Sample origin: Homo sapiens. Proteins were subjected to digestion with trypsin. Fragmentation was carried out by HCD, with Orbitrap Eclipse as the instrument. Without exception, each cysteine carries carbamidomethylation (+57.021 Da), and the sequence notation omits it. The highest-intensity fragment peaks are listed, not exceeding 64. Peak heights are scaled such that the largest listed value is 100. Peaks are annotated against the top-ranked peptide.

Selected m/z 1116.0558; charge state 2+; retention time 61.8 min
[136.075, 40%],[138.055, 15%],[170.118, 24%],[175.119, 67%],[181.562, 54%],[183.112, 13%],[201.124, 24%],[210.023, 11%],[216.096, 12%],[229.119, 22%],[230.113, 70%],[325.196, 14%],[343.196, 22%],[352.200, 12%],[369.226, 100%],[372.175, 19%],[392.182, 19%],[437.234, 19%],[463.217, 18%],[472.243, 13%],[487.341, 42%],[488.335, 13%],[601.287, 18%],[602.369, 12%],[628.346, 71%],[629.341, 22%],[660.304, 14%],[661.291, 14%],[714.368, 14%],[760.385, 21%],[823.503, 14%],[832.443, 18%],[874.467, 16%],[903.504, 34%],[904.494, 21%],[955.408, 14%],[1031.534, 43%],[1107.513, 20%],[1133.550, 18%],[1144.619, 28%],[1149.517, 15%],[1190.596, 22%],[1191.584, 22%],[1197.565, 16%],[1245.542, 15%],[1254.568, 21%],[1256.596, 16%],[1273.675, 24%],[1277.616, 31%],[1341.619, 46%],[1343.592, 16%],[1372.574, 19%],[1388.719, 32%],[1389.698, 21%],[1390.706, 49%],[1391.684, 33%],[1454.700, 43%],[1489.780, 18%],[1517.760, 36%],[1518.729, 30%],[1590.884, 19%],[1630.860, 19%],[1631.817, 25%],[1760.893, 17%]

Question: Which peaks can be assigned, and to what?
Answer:
y1 175.119
b2 230.113
b3 343.196
internal-LEE 372.175
b4 472.243
y4 487.341
b5 601.287
y5 602.369
y11-H2O++ 628.346
b6 714.368
y7 832.443
y8 903.504
y9 1031.534
y10 1144.619
y11 1273.675
y12 1388.719
y13 1517.760
y14 1630.860

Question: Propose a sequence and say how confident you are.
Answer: TQLEELEDELQATEDAKLR (confidence 99%)